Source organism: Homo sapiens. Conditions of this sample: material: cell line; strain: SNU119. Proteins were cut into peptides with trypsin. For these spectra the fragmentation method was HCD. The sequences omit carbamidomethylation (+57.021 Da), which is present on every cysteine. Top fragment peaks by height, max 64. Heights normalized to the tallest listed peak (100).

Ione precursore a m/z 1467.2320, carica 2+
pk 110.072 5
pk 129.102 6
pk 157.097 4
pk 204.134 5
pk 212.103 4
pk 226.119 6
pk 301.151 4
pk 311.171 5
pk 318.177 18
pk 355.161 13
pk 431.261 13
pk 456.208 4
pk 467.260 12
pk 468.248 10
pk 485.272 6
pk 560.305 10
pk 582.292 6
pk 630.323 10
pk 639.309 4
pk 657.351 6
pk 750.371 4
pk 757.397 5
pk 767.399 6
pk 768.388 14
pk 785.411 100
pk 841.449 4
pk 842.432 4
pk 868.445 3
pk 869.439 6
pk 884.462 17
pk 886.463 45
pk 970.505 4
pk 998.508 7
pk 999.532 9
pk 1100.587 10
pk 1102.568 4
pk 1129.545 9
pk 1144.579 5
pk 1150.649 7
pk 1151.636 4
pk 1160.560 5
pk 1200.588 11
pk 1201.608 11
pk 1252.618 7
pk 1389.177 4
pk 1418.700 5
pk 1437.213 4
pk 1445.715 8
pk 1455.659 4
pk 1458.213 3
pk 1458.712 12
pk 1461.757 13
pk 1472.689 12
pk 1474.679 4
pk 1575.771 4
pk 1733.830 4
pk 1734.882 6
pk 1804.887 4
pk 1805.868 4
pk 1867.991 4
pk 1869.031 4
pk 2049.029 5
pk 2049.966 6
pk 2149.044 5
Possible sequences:
- [Carbamyl]-IVQTYHVNMAGTNPYTTITPQEINGK (very strong)
Mods: carbamylation on the N-terminus
Matched intensity: 78%
Fragment annotation:
pk 110.072 5 H immonium
pk 129.102 6 a1
pk 157.097 4 b1
pk 204.134 5 y2
pk 212.103 4 NP internal
pk 226.119 6 PQ internal
pk 301.151 4 y3-NH3
pk 311.171 5 unknown
pk 318.177 18 y3
pk 355.161 13 PQE internal
pk 431.261 13 y4
pk 456.208 4 TPQE internal
pk 467.260 12 b4-H2O
pk 468.248 10 b4-NH3
pk 485.272 6 b4
pk 560.305 10 y5
pk 582.292 6 PQEIN internal
pk 630.323 10 b5-H2O
pk 639.309 4 PQEING internal
pk 657.351 6 unknown
pk 750.371 4 unknown
pk 757.397 5 unknown
pk 767.399 6 y7-H2O
pk 768.388 14 y7-NH3
pk 785.411 100 y7
pk 841.449 4 unknown
pk 842.432 4 unknown
pk 868.445 3 y8-H2O
pk 869.439 6 y8-NH3
pk 884.462 17 b7
pk 886.463 45 y8
pk 970.505 4 a8
pk 998.508 7 b8
pk 999.532 9 y9
pk 1100.587 10 y10
pk 1102.568 4 unknown
pk 1129.545 9 b9
pk 1144.579 5 unknown
pk 1150.649 7 unknown
pk 1151.636 4 unknown
pk 1160.560 5 unknown
pk 1200.588 11 b10
pk 1201.608 11 unknown
pk 1252.618 7 unknown
pk 1389.177 4 y25²⁺
pk 1418.700 5 unknown
pk 1437.213 4 unknown
pk 1445.715 8 unknown
pk 1455.659 4 b13-NH3
pk 1458.213 3 parent-H2O²⁺
pk 1458.712 12 parent-NH3²⁺
pk 1461.757 13 y13
pk 1472.689 12 b13
pk 1474.679 4 unknown
pk 1575.771 4 unknown
pk 1733.830 4 unknown
pk 1734.882 6 unknown
pk 1804.887 4 y17
pk 1805.868 4 unknown
pk 1867.991 4 unknown
pk 1869.031 4 unknown
pk 2049.029 5 unknown
pk 2049.966 6 y19
pk 2149.044 5 b19